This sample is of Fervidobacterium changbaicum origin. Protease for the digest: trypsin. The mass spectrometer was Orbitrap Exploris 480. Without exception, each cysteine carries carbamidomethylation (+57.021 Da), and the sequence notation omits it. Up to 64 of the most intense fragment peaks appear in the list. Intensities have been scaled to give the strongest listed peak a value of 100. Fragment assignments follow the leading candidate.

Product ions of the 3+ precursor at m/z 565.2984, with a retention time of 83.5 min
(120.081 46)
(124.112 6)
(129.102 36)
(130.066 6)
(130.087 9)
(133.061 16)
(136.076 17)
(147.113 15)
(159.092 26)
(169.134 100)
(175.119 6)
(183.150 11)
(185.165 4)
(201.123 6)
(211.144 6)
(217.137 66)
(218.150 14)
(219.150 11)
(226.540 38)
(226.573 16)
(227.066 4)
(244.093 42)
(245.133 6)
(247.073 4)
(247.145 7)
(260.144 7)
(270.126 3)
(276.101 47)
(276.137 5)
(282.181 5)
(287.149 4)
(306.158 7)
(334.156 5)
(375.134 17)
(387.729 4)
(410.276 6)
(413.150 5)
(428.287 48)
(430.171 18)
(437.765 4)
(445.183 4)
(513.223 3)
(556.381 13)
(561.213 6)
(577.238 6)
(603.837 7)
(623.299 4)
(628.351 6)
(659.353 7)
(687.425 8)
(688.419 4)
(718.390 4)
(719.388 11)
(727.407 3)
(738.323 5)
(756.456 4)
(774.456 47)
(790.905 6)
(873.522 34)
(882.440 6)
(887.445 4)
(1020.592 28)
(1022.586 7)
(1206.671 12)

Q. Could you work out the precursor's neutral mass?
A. Neutral mass = 3 × (m/z − 1.00728) = 1692.873 Da.

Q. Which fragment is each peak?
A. 147.113 y1; 218.150 y2; 428.287 y4; 556.381 y5; 687.425 y6; 774.456 y7; 387.729 y7(2+); 873.522 y8; 1020.592 y9; 1206.671 y10; 603.837 y10(2+); 790.905 y13(2+); 245.133 b2; 129.102 y1-H2O; 130.087 y1-NH3; 201.123 y2-NH3; 410.276 y4-H2O; 659.353 y11-NH3(2+); 217.137 a2; 183.150 int PL-CO; 211.144 int PL; 219.150 int FV-CO; 244.093 int DQ; 247.073 int MD; 247.145 int FV; 260.144 int MK; 282.181 int PLA; 306.158 int WF-CO; 334.156 int WF; 375.134 int MDQ; 430.171 int DQW; 561.213 int MDQW; 577.238 int DQWF; 120.081 immonium F; 159.092 immonium W

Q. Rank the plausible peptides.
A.
  LMDQWFVSMKPLAK (99%)

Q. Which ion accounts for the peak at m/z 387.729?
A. m/z 387.729, ion y7(2+), the last 7 residues (SMKPLAK), charge 2+.